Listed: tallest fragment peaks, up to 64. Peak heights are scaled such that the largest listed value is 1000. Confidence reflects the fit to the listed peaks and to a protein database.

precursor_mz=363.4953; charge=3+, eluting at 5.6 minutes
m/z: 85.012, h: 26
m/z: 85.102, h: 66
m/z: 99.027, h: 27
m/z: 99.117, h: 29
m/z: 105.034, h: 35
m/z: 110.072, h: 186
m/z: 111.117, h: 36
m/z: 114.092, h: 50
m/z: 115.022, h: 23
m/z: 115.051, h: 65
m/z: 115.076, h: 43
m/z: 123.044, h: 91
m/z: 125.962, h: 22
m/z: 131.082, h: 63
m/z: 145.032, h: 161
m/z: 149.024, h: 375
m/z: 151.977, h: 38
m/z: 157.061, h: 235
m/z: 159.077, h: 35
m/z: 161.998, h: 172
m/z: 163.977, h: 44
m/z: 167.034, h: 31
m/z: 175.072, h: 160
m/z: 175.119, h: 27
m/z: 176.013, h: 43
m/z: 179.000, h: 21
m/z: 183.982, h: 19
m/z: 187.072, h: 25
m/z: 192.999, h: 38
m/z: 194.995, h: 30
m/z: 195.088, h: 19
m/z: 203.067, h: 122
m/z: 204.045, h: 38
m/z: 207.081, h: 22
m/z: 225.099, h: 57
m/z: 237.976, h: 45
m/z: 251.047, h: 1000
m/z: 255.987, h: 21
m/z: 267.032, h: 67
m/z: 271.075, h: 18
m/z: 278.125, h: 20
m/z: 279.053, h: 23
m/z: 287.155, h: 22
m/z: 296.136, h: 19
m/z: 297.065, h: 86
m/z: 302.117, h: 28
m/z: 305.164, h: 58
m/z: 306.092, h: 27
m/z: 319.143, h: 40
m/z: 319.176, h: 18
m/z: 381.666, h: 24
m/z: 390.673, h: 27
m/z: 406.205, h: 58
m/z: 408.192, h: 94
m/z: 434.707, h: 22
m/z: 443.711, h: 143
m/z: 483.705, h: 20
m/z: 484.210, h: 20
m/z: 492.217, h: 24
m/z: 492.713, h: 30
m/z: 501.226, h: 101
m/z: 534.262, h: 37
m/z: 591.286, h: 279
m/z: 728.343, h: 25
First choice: SDASHGQSGSR
Confidence: 99%
Not ruled out: -
Mods: none
Error: -0.2 ppm
Annotated peaks: 175.119 = y1+, 319.176 = y3+, 406.205 = y4+, 534.262 = y5+, 591.286 = y6+, 728.343 = y7+, 408.192 = y8++, 443.711 = y9++, 501.226 = y10++, 203.067 = b2+, 434.707 = y9-H2O++, 492.217 = y10-H2O++, 492.713 = y10-NH3++, 175.072 = a2+, 278.125 = int ASH-H2O, 296.136 = int ASH, 110.072 = H immonium

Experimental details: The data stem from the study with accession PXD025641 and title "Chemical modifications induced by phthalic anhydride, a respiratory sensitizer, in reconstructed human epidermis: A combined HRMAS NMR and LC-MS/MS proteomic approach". The sample comes from Homo sapiens. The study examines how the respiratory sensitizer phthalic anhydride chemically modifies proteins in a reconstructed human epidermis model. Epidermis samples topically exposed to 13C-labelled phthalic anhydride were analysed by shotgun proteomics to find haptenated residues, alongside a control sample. Sample conditions: material: reconstructed human epidermis. Proteolysis was carried out with trypsin. The data come from Q Exactive HF.